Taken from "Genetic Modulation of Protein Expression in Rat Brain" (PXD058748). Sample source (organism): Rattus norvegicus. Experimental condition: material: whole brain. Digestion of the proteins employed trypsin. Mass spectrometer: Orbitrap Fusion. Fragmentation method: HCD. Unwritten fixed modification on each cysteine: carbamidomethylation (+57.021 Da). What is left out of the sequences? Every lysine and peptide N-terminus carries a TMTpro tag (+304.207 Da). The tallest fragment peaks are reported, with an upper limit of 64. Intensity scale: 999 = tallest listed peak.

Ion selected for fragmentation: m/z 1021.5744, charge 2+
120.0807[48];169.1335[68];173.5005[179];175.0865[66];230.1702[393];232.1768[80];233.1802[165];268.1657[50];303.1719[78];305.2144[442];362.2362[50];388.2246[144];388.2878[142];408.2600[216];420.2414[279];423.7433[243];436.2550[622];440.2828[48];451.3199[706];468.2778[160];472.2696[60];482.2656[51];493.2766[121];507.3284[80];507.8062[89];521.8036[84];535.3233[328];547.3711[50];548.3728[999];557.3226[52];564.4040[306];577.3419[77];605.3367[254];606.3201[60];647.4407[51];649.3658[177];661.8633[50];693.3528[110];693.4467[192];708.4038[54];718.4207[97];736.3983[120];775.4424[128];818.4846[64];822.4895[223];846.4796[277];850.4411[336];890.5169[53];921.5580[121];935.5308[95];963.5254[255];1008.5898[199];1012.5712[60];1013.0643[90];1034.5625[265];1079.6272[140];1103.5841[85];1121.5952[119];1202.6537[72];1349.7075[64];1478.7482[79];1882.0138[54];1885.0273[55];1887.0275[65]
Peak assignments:
- y1, 451.3199
- y2, 564.4040
- y3, 693.4467
- y4, 822.4895
- y5, 921.5580
- y6, 1008.5898
- y7, 1079.6272
- b1, 436.2550
- b2, 535.3233
- b3, 649.3658
- b4, 736.3983
- b5, 850.4411
- b6, 963.5254
- b7, 1034.5625
- b8, 1121.5952
- b10, 1349.7075
- b11, 1478.7482
- b8-H2O, 1103.5841
- b9-H2O, 1202.6537
- a1, 408.2600
- a2, 507.3284
- a4, 708.4038
- a6, 935.5308
- prec-H2O++, 1012.5712
- prec-NH3++, 1013.0643
- intact tag, 305.2144
Putative peptide: MVNSNLASVEELK
Reliability: 99%
Alternatives: -
PTMs: only the fixed ones; Molecular formula: C76[13C]14H154N18[15N]4O28S; Monoisotopic mass: 2041.1375 Da; Mass error: -1.6 ppm; Cleavages seen: 12 of 12; Stretches of unproven order: none